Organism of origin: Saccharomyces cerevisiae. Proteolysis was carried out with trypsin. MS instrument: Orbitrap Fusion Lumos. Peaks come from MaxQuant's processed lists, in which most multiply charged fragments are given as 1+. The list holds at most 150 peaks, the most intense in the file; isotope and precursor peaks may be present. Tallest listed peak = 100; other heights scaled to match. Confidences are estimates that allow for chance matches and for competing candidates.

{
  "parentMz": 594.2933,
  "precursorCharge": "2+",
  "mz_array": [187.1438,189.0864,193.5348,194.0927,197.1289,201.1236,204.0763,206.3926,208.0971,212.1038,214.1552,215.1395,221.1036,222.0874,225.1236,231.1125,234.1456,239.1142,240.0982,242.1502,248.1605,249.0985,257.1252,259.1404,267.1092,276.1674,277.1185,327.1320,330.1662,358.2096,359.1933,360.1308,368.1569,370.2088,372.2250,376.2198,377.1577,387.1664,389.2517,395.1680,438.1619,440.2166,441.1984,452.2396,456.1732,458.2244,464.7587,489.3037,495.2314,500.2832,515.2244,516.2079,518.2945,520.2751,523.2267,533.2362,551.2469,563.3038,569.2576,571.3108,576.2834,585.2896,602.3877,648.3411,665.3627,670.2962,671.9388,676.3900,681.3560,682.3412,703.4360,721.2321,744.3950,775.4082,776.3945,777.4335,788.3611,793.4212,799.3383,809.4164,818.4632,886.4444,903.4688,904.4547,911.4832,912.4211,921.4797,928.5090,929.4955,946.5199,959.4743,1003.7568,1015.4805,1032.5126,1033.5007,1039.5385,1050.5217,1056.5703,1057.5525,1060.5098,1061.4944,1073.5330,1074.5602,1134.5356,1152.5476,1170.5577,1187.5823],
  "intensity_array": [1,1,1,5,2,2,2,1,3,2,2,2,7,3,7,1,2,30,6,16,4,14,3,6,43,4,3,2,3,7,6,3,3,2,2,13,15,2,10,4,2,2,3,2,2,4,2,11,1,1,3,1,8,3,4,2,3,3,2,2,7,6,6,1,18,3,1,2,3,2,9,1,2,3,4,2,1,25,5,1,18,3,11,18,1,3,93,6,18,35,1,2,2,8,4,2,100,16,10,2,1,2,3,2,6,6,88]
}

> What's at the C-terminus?
R, arginine.

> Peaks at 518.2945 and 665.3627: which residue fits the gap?
The difference is 147.0682, which corresponds to phenylalanine (F), residue mass 147.0684.

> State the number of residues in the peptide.
9 residues in total.

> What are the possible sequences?
HEQQFELTR (almost certain, 99%)

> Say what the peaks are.
- internal LT-CO, 187.1438
- internal LT-H2O, 197.1289
- internal LT, 215.1395
- a2, 239.1142
- b2-H2O, 249.0985
- internal QQ, 257.1252
- y2-NH3, 259.1404
- b2, 267.1092
- y2, 276.1674
- internal FE, 277.1185
- y3-NH3, 372.2250
- b3-H2O, 377.1577
- y3, 389.2517
- b3, 395.1680
- y7-H2O++, 452.2396
- a4, 495.2314
- y4-H2O, 500.2832
- y4, 518.2945
- b4, 523.2267
- internal EQQF, 533.2362
- precursor-H2O++, 585.2896
- y5-NH3, 648.3411
- y5, 665.3627
- b5, 670.2962
- y6-H2O, 775.4082
- y6-NH3, 776.3945
- y6, 793.4212
- b6, 799.3383
- y7-H2O, 903.4688
- y7-NH3, 904.4547
- b7, 912.4211
- y7, 921.4797
- y8-H2O, 1032.5126
- y8-NH3, 1033.5007
- y8, 1050.5217
- precursor, 1187.5823

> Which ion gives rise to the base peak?
m/z: 1050.5217 | Ion: y8 | Description: the last 8 residues (EQQFELTR), charge 1+